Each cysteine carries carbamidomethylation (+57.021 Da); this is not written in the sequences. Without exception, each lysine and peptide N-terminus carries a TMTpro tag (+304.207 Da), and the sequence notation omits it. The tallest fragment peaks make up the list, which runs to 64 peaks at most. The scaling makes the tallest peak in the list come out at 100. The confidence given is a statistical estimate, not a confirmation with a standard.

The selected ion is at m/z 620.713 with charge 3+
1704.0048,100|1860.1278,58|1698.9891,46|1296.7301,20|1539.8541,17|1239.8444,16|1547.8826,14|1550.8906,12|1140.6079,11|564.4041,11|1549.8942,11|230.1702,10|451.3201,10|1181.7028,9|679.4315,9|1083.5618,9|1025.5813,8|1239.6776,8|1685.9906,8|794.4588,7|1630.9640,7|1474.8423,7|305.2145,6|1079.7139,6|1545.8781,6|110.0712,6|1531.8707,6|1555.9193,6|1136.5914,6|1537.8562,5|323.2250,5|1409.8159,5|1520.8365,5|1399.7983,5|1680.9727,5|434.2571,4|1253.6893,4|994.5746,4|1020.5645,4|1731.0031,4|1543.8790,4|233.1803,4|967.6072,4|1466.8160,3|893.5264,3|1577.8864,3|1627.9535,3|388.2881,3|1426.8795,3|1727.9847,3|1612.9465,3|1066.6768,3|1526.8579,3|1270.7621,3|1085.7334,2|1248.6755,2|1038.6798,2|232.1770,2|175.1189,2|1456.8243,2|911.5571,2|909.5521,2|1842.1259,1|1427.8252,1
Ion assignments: [(451.3201, "y1 +K"), (564.4041, "y2 +L"), (679.4315, "y3 +D"), (794.4588, "y4 +D"), (893.5264, "y5 +V"), (994.5746, "y6 +T"), (1426.8795, "y7 +K"), (434.2571, "b1 +E"), (967.6072, "b3 +KT"), (1066.6768, "b4 +V"), (1181.7028, "b5 +D"), (1296.7301, "b6 +D"), (1409.8159, "b7 +L"), (1038.6798, "a4"), (1860.1278, "p"), (305.2145, "tag ion")]
Shortlist:
- EKTVDDLK 0.99
Modified residues: only the fixed ones | Calculated mass: 1859.1186 Da | Matched intensity: 28% | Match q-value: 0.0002 | Residues whose order the peaks leave open: none

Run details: Species of origin: Rattus norvegicus. The sample: material: hippocampus; time: young adult (8 weeks old at start); tmt mix: ethanol gavage and water gavage rats; fraction: 1. Digestion was done with trypsin. MS/MS acquired on Q Exactive HF.